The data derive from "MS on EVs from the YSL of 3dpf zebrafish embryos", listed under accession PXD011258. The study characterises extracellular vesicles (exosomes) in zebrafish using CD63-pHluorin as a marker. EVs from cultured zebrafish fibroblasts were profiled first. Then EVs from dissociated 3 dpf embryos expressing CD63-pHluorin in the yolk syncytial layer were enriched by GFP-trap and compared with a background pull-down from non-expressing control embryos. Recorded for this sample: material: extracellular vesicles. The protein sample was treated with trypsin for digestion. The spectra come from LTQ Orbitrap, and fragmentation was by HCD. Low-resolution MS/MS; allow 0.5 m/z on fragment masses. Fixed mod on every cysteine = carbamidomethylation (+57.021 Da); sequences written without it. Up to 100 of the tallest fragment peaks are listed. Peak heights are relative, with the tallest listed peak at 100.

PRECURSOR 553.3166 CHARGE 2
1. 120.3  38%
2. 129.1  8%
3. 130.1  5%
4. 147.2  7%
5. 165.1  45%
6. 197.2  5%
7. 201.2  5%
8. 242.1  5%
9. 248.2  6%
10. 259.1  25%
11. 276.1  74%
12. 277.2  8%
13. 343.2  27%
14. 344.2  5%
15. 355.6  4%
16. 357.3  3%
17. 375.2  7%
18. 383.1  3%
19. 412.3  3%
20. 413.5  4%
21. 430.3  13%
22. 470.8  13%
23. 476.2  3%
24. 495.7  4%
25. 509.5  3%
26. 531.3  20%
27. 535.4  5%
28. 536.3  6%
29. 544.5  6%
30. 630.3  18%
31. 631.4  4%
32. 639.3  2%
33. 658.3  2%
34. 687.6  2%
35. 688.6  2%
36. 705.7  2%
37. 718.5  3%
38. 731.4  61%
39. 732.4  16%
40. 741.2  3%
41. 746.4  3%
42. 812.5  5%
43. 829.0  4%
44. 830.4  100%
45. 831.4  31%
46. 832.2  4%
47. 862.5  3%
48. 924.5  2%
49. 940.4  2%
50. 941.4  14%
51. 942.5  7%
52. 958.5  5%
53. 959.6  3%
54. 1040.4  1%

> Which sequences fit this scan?
FQVTVTSPVK, probability 99%

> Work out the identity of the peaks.
| m/z | ion |
|---|---|
| 147.2 | y1 |
| 343.2 | y3 |
| 430.3 | y4 |
| 531.3 | y5 |
| 630.3 | y6 |
| 731.4 | y7 |
| 830.4 | y8 |
| 958.5 | y9 |
| 276.1 | b2 |
| 375.2 | b3 |
| 476.2 | b4 |
| 129.1 | y1-H2O |
| 412.3 | y4-H2O |
| 812.5 | y8-H2O |
| 470.8 | y9-H2O 2+ |
| 259.1 | b2-NH3 |
| 658.3 | b6-H2O |
| 746.4 | b7-NH3 |
| 248.2 | a2 |
| 941.4 | b9-H2O or y9-NH3 |
| 631.4 | y6 iso1 |
| 732.4 | y7 iso1 |
| 831.4 | y8 iso1 |